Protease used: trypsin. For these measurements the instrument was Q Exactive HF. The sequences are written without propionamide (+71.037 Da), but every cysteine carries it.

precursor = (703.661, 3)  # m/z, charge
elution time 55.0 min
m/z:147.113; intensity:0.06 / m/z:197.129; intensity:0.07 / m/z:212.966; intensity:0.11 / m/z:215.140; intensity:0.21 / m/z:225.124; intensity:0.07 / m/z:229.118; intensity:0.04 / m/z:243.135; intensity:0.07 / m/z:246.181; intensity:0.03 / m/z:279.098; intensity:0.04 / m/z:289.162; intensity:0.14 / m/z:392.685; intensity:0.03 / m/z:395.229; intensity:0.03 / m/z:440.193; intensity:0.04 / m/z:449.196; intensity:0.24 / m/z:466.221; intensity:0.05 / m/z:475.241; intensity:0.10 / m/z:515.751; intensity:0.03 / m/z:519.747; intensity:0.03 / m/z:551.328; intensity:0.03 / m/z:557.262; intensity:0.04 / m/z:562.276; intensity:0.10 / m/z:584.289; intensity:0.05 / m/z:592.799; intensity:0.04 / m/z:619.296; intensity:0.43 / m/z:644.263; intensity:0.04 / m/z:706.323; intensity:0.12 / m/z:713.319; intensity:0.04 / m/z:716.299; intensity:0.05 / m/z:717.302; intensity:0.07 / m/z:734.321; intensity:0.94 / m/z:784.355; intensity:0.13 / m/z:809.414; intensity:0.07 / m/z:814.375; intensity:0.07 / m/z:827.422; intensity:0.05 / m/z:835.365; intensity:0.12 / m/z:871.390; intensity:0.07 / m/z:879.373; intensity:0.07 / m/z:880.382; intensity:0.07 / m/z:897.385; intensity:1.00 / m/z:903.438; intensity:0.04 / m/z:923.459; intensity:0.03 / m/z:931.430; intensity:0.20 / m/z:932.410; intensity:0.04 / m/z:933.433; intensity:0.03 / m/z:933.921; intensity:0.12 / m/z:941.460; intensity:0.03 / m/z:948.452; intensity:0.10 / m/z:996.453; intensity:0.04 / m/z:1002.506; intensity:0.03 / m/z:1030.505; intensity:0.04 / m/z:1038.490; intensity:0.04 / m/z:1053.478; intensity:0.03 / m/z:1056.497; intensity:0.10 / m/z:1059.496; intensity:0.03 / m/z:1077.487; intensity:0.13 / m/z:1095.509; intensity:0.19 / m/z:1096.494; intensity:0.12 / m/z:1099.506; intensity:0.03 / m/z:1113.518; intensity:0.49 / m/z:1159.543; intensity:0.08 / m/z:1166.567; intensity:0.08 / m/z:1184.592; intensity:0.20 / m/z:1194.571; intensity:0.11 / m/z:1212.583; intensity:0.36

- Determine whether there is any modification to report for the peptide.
  Yes, this peptide carries deamidation on N13.

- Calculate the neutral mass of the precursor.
  Computed: 2107.961 Da. Method: (m/z − 1.00728) × 3.

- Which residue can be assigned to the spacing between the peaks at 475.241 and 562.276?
  A difference of 87.035 is observed; it matches serine (S), residue mass 87.032.

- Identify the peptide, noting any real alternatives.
  ELGLREENDGVYN[Deamidated]GSWGGR (0.99)

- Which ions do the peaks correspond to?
  289.162 y3, 475.241 y4, 562.276 y5, 619.296 y6, 734.321 y7, 897.385 y8, 449.196 y8++, 996.453 y9, 1053.478 y10, 933.921 y17++, 243.135 b2, 827.422 b7, 941.460 b8, 1056.497 b9, 1113.518 b10, 557.262 b10++, 1212.583 b11, 717.302 y7-NH3, 879.373 y8-H2O, 440.193 y8-H2O++, 225.124 b2-H2O, 395.229 b4-H2O, 551.328 b5-H2O, 809.414 b7-H2O, 923.459 b8-H2O, 1038.490 b9-H2O, 519.747 b9-H2O++, 1095.509 b10-H2O, 1096.494 b10-NH3, 1194.571 b11-H2O, 215.140 a2, 1184.592 a11, 279.098 int(YN[Deamidated]), 880.382 y8-H2O isotope

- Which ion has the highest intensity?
  The ion at m/z 897.385 is y8, corresponding to the last 8 residues (YNGSWGGR), charge 1+.

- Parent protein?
  Alpha-aminoadipic semialdehyde dehydrogenase (ALDH7A1, Q2KJC9), residues 44 to 62.

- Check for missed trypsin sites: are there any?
  1 found, after R5.

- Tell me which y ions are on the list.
  y3, y4, y5, y6, y7, y8, y9, y10 and y17.